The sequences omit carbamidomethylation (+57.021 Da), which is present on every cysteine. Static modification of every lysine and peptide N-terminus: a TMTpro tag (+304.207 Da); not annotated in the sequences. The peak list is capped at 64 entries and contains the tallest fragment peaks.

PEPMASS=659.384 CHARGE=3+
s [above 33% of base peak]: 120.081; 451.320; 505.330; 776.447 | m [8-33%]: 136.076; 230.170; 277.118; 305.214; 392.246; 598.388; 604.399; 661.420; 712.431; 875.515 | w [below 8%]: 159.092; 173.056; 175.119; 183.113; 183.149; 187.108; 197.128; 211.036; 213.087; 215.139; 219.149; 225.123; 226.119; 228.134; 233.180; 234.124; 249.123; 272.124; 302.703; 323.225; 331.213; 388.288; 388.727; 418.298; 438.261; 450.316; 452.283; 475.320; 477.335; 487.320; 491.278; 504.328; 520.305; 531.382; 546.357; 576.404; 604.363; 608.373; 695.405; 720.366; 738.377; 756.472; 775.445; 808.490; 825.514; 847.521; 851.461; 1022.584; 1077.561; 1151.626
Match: SLVGDVFELNFK
Assignment confidence: 99%
Could also be: none close
PTMs: only the fixed ones; Share of listed intensity explained: 78%; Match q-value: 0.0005; From protein: Dolichyl-diphosphooligosaccharide--protein glycosyltransferase subunit 2 (Rpn2, P25235); Species: Rattus norvegicus; Neutral mass: 1975.130 Da; Peptide ends: one end was not made by the enzyme; Stretches of unproven order: none
Annotated peaks: immonium F (120.081) | internal GD (173.056) | internal LN (228.134) | internal FE-CO (249.123) | internal VGD (272.124) | internal FE (277.118) | cleaved tag (305.214) | b1 (392.246) | y1 (451.320) | a2 (477.335) | b2-H2O (487.320) | y10+++ (491.278) | b2 (505.330) | a3 (576.404) | y2 (598.388) | b3 (604.399) | b4 (661.420) | y3-NH3 (695.405) | y3 (712.431) | b5 (776.447) | y4-NH3 (808.490) | y4 (825.514) | a6 (847.521) | b6 (875.515) | b7 (1022.584) | b8 (1151.626)

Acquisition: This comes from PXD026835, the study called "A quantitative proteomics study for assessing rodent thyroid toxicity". Sample from Rattus norvegicus. Conditions of this sample: strain: Wistar (RjHan:WI), male; material: liver; fraction: 1. enzyme=trypsin. Setup: Q Exactive HF, HCD.